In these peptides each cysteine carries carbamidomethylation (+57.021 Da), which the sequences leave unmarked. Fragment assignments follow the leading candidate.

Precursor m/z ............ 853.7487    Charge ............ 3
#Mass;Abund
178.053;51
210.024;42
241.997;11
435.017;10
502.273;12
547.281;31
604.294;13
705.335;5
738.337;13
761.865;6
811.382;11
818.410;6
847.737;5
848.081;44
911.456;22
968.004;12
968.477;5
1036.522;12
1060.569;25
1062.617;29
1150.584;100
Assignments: 502.273 y4, 547.281 y9++, 604.294 y10++ +N, 705.335 y12++ +SD, 761.865 y13++ +I, 818.410 y14++ +L, 911.456 y15++ +W, 968.004 y16++ +L, 1036.522 y17++ +H, 738.337 b6, 1150.584 b9 +WLI, 847.737 precursor-H2O+++, 848.081 precursor-NH3+++
Shortlist:
1) KDEDHLWLISDNPHNKDQQAR (good, 90%)
Elemental formula: C109H167N35O37; Monoisotopic mass: 2558.2262 Da; Mass error: -0.8 ppm; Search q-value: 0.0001; Protein match: Transcriptional regulator, Cro/CI family (PP_1549, Q88MM2); Taxon: Pseudomonas putida; Measured neutral mass: 2558.224 Da; Order taken from the database: K1-D4, S10-D11, P13-D17, Q18-R21

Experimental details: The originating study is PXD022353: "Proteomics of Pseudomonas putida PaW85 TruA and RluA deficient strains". Species of origin: Pseudomonas putida KT2440. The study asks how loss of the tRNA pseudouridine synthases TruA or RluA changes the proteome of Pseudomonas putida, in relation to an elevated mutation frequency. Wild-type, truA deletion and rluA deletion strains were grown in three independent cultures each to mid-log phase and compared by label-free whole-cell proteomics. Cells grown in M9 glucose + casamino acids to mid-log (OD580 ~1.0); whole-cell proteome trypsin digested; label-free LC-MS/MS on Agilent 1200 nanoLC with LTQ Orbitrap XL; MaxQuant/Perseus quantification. Digestion of the proteins employed trypsin. Analysis was carried out on LTQ Orbitrap XL.